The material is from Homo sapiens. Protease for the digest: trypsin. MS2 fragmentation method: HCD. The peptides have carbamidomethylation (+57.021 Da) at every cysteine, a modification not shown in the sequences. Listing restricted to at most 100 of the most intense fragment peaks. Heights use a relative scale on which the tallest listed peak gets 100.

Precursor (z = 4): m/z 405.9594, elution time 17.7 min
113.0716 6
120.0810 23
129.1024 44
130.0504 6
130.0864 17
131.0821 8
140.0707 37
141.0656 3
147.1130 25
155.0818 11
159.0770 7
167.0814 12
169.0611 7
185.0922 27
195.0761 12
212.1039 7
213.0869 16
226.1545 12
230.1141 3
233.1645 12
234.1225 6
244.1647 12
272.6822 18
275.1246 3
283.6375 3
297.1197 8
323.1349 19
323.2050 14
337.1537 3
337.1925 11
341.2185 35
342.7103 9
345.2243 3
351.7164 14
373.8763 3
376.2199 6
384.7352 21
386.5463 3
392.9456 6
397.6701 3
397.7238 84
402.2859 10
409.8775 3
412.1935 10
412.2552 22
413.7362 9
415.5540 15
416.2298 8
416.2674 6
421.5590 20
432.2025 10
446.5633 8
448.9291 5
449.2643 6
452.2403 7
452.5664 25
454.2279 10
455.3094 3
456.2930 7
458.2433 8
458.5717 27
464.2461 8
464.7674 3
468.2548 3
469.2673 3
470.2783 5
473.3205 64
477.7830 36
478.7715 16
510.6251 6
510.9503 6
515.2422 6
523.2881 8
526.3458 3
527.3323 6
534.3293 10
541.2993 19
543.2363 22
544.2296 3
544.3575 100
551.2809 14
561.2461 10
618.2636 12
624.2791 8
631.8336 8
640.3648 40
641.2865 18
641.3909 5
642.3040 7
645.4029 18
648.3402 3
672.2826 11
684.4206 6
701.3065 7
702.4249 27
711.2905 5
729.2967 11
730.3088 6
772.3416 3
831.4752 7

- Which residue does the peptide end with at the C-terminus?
  Lysine (K)

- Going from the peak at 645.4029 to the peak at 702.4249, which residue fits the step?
  For a gap of 57.0220, the match is glycine (G), with residue mass 57.0215.

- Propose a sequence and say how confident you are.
  1. ETQSRGMEGTAARVK | 99%

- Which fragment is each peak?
  * 129.1024 = y_1-H2O+
* 130.0864 = y_1-NH3+
* 147.1130 = y_1+
* 212.1039 = int(GTA-H2O)
* 213.0869 = b_2-H2O+
* 230.1141 = int(GTA)
* 272.6822 = y_5++
* 323.2050 = y_6++
* 342.7103 = y_7-H2O++
* 351.7164 = y_7++
* 402.2859 = y_3+
* 421.5590 = y_12+++
* 432.2025 = int(SRGM)
* 455.3094 = y_4-H2O+
* 456.2930 = y_4-NH3+
* 464.2461 = y_13+++
* 473.3205 = y_4+
* 527.3323 = y_5-NH3+
* 544.3575 = y_5+
* 631.8336 = y_12++
* 645.4029 = y_6+
* 684.4206 = y_7-H2O+
* 702.4249 = y_7+
* 772.3416 = b_7-H2O+
* 831.4752 = y_8+